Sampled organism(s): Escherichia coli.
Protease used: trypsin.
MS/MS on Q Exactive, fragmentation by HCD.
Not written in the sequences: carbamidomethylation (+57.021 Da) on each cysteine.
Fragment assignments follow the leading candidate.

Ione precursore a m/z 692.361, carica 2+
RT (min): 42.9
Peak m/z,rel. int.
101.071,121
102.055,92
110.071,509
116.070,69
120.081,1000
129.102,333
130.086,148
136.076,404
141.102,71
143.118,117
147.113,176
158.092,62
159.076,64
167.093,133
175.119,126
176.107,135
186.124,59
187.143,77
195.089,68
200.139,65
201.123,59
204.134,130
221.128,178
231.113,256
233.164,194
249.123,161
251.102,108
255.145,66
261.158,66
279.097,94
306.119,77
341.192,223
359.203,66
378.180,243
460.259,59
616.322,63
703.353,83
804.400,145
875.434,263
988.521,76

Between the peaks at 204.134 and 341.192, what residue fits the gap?
The residue mass of histidine (H) is 137.059, which matches the gap of 137.058.

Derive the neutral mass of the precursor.
Result 1382.707 Da; calc: (m/z − 1.00728) × 2.

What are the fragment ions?
y1 at 147.113; y2 at 204.134; y3 at 341.192; y6 at 616.322; y7 at 703.353; y8 at 804.400; y9 at 875.434; y10 at 988.521; b2 at 249.123; y1-H2O at 129.102; y1-NH3 at 130.086; y2-H2O at 186.124; b2-H2O at 231.113; b3-H2O at 378.180; a2 at 221.128; int. HG-CO at 167.093; int. HG at 195.089; int. FI-CO at 233.164; int. FI at 261.158; immonium H at 110.071; immonium F at 120.081

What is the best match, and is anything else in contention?
* FTFIATSGAFHGK | highly likely

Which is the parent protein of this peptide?
Putrescine aminotransferase (patA, Q8XAN1), residues 171 to 183.